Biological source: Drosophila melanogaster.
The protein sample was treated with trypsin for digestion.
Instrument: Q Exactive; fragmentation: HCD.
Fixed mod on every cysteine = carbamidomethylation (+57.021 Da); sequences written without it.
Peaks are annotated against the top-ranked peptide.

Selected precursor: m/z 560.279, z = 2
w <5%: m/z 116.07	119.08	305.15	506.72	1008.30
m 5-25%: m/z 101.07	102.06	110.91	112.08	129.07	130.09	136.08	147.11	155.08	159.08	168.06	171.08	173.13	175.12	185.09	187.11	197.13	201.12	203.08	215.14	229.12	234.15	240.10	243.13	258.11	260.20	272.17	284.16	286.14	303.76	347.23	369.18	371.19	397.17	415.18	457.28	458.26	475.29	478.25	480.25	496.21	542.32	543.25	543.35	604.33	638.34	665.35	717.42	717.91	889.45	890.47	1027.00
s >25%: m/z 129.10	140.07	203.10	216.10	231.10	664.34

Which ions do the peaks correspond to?
147.11: y1 +K, 234.15: y2 +S, 347.23: y3 +I, 475.29: y4 +Q, 604.33: y5 +E, 717.42: y6 +L, 231.10: b2 +TE, 129.10: y1-H2O, 130.09: y1-NH3, 457.28: y4-H2O, 458.26: y4-NH3, 203.10: a2, 286.14: int(GDL), 371.19: int(LEQ), 415.18: int(EGDL), 101.07: immonium Q, 102.06: immonium E

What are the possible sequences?
  TEGDLEQISK	confident, 99%

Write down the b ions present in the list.
b2.

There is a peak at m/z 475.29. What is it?
For m/z 475.29, the assignment is y4: the last 4 residues (QISK), charge 1+.